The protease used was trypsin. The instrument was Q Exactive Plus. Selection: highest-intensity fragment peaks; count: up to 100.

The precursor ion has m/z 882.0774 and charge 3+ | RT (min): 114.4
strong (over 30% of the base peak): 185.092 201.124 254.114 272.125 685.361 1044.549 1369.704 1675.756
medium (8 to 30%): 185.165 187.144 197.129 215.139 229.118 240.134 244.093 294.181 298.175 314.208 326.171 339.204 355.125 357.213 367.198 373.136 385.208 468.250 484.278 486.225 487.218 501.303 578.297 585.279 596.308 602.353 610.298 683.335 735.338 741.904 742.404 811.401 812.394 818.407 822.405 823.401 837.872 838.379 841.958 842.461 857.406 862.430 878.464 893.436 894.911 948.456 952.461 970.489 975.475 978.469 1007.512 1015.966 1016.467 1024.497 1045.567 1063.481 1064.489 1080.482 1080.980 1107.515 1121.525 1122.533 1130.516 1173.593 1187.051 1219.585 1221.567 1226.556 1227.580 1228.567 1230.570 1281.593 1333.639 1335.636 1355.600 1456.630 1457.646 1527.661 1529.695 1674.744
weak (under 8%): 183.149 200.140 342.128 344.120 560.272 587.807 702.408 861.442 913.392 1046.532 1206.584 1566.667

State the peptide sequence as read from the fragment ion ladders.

The uncharged mass of the precursor at m/z 882.0774 (3+) is 2643.210 Da.

y ladder (C-terminus first), start = water + proton (19.018):
y2 294.181: +275.163 = a gap that may be F + K (this step gives no order)
y4 468.250: +174.069 = maybe S + S
y5 596.308: +128.058 = Q
y6 683.335: +87.027 = S
y7 811.401: +128.066 = Q
y8 948.456: +137.055 = H
y9 1063.481: +115.025 = D
y10 1226.556: +163.075 = Y
y11 1355.600: +129.044 = E
y12 1456.630: +101.030 = T
y13 1527.661: +71.031 = A
y14 1674.744: +147.083 = F
From: last y ion; to: whole peptide (MH+); difference: 969.47 = an open gap

Reading from the N-terminal end, the b series starts at a proton (1.007):
b2 185.092: +184.085 = a gap that may be P + S (this step gives no order)
b3 272.125: +87.033 = S
b4 385.208: +113.083 = L/I
b5 484.278: +99.070 = V
b? 857.406: +373.128 = an open gap
b? 970.489: +113.083 = L/I

That gives [184.085]SLV[373.128]LFATEYDHQSQ[174.069][275.163]; these steps do not settle the rest. Leu and Ile weigh the same, so both are written L.

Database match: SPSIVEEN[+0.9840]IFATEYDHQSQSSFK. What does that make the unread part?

SP accounts for the 184.085 gap (calc. 184.085).
EEN[+0.9840] accounts for the 373.128 gap (calc. 373.112).
SS accounts for the 174.069 gap (calc. 174.064).
FK accounts for the 275.163 gap (calc. 275.163).
Calculated mass 2643.198 Da; observed 2643.210 Da.

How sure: fairly high, 85%
Peak assignments:
185.092  b2
254.114  b3-H2O
272.125  b3
294.181  y2
298.175  internal PSI
357.213  a4
367.198  b4-H2O
385.208  b4
468.250  y4
484.278  b5
578.297  y5-H2O
596.308  y5
683.335  y6
811.401  y7
837.872  y14^2
838.379  y14^2 13C
857.406  b8
948.456  y8
952.461  b9-H2O
970.489  b9
1015.966  b18-H2O^2
1016.467  y17^2
1063.481  y9
1064.489  y9 13C
1080.482  b19-NH3^2
1080.980  y18^2
1130.516  y19^2
1187.051  y20^2
1221.567  y21-H2O^2
1226.556  y10
1230.570  y21^2
1355.600  y11
1456.630  y12
1457.646  y12 13C
1527.661  y13
1674.744  y14
1675.756  y14 13C